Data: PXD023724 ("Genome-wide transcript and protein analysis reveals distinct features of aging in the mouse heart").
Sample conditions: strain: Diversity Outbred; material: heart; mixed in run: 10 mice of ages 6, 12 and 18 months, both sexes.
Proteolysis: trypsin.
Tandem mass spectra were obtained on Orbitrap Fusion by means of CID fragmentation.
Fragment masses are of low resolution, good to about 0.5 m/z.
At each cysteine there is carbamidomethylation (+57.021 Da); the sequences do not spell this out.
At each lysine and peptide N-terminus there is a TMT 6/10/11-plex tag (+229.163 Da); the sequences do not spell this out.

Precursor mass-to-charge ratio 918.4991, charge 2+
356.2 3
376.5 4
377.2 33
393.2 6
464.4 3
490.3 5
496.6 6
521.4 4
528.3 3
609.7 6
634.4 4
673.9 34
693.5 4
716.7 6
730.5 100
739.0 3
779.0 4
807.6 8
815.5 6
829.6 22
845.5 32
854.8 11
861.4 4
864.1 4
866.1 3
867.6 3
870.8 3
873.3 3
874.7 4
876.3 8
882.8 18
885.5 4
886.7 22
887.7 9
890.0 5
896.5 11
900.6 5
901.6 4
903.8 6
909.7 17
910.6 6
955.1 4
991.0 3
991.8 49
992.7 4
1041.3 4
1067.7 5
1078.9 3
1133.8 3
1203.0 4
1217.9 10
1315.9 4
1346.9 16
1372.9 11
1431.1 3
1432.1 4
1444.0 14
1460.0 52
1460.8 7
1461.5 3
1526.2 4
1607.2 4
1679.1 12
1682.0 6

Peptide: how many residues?
Number of residues: 12.

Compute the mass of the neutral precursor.
First m/z − 1.00728, then × 2: 1834.984 Da.

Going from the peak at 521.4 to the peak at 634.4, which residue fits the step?
The residue mass of leucine or isoleucine (L/I) is 113.1, which matches the gap of 113.0.

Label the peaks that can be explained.
730.5 (b9^2+ or y6-H2O) | 1460.0 (b9) | 991.8 (b5) | 673.9 (b8^2+) | 377.2 (y3) | 845.5 (y7) | 829.6 (b11^2+) | 909.7 (p-H2O^2+) | 1346.9 (b8) | 1444.0 (y11) | 1372.9 (y10) | 1217.9 (b7) | 1460.8 (b9 13C) | 393.2 (b1) | 490.3 (y4) | 521.4 (b3) | 992.7 (b5 13C) | 634.4 (b4) | 1432.1 (a9) | 1315.9 (y9) | 464.4 (b2)

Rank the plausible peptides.
YAGLKPEELPTC (prob. 0.99)

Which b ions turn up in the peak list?
b1, b2, b3, b4, b5, b7, b8, b9 and b11.

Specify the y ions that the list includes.
y3, y4, y7, y9, y10 and y11.

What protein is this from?
Phosphoglycerate mutase 2 (Pgam2, O70250), residues 142 to 153.